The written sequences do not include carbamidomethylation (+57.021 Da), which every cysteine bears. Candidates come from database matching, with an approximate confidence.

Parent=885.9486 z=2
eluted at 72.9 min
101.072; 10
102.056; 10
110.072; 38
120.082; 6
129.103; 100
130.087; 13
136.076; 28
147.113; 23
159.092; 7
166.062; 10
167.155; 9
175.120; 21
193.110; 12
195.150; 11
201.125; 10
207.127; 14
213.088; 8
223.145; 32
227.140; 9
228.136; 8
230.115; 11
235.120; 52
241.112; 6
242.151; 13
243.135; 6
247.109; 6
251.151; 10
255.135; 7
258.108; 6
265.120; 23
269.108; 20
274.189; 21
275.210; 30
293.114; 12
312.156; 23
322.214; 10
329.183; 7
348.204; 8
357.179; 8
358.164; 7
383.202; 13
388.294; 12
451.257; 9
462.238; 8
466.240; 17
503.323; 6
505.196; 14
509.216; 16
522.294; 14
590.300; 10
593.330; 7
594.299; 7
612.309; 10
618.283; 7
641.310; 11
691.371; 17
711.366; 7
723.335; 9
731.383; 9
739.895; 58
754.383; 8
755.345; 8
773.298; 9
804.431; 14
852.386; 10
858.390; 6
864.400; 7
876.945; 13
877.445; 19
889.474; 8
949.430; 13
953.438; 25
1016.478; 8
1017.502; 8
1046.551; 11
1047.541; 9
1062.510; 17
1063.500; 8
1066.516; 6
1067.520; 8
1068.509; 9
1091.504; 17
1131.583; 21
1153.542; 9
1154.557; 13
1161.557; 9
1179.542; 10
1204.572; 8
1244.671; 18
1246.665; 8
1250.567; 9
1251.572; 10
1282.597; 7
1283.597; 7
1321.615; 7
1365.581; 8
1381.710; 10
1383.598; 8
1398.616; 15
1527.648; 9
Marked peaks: 147.11 y1 +K; 275.21 y2 +K; 388.29 y3 +I; 503.32 y4 +D; 889.47 y7 +WAE; 1131.58 y9 +NQ; 1244.67 y10 +L; 691.37 y11 2+ +H; 739.90 y12 2+ +P; 293.11 b2 +EY; 1068.51 b8; 1383.60 b11 +AED; 129.10 y1-H2O; 130.09 y1-NH3; 731.38 y12-NH3 2+; 509.22 b4-H2O; 864.40 b7-H2O; 1250.57 b10-H2O; 1365.58 b11-H2O; 102.06 a1; 265.12 a2; 876.95 prec-H2O 2+; 877.45 prec-NH3 2+; 348.20 internal-PHL; 358.16 internal-EDI; 101.07 immonium Q; 110.07 immonium H; 136.08 immonium Y; 159.09 immonium W; 1251.57 b10-H2O M+1
Candidate sequences:
#1 EYPHLNQWAEDIKK [99%]
Modified residues: none
Molecular formula: C81H119N21O24
Monoisotopic mass: 1769.8737 Da
Error: +5.1 ppm
Intensity explained: 41%
Cleavages seen: 10 of 13
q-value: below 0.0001
Precursor neutral mass: 1769.883 Da
Further peaks fit a co-eluting peptide: GAIEDESITEQESGFR, 2+, precursor 884.41. Ions: 175.12 y1; 242.15 b3; 466.24 y4; 852.39 y7; 953.44 y8; 1066.52 y9; 1282.60 y11

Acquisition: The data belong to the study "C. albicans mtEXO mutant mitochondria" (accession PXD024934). The sample was taken from Candida albicans. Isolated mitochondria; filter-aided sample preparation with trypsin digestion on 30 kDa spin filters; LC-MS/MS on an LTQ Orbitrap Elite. The sample: material: isolated mitochondria; extract: FASP trypsin digest. The sample was digested using trypsin. Mass spectrometer: LTQ Orbitrap Elite. Fragmentation method: HCD.